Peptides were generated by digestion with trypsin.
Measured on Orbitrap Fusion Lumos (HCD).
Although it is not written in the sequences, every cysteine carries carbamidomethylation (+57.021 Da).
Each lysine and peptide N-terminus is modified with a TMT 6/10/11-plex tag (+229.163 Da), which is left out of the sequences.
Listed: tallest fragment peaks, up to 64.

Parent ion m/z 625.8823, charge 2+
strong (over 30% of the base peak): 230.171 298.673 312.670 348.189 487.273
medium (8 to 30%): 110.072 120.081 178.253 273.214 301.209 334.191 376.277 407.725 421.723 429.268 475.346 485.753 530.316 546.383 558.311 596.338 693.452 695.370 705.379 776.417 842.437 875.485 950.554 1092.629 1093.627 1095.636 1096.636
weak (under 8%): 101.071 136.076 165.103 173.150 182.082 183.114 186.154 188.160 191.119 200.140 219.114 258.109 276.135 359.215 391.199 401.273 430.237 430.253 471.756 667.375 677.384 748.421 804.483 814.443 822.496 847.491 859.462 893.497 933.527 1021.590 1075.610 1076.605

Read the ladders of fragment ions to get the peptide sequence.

Precursor neutral mass is 1249.750 Da (m/z 625.8823, charge state 2+).

From a start of water plus a proton (19.018), the y ions read from the C-terminal end:
y1 376.277: +357.259 = K(+229.16)
y2 475.346: +99.069 = V
y3 546.383: +71.037 = A
y4 693.452: +147.069 = F
y5 822.496: +129.044 = E
y6 950.554: +128.058 = Q
Delta (MH+ - last y): 300.20 = A with the terminal +229.16

b ladder (N-terminus first), start = proton (1.007):
b1 301.209: +300.202 = A with the terminal +229.16
b2 429.268: +128.059 = Q
b3 558.311: +129.043 = E
b4 705.379: +147.068 = F
b5 776.417: +71.038 = A
b6 875.485: +99.068 = V
Subtract the last b ion from the whole peptide (MH+, less water): 357.26 = K(+229.16)

The match is the peptide AQEFAVK. Its calculated mass is 1249.744 Da.

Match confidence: 99%
Peak annotations:
mz,ion
376.28,y1+
475.35,y2+
546.38,y3+
693.45,y4+
822.50,y5+
950.55,y6+
301.21,b1+
429.27,b2+
558.31,b3+
705.38,b4+
776.42,b5+
875.49,b6+
804.48,y5-H2O+
933.53,y6-NH3+
273.21,a1+
401.27,a2+
530.32,a3+
677.38,a4+
748.42,a5+
847.49,a6+
101.07,immonium Q
120.08,immonium F
230.17,intact tag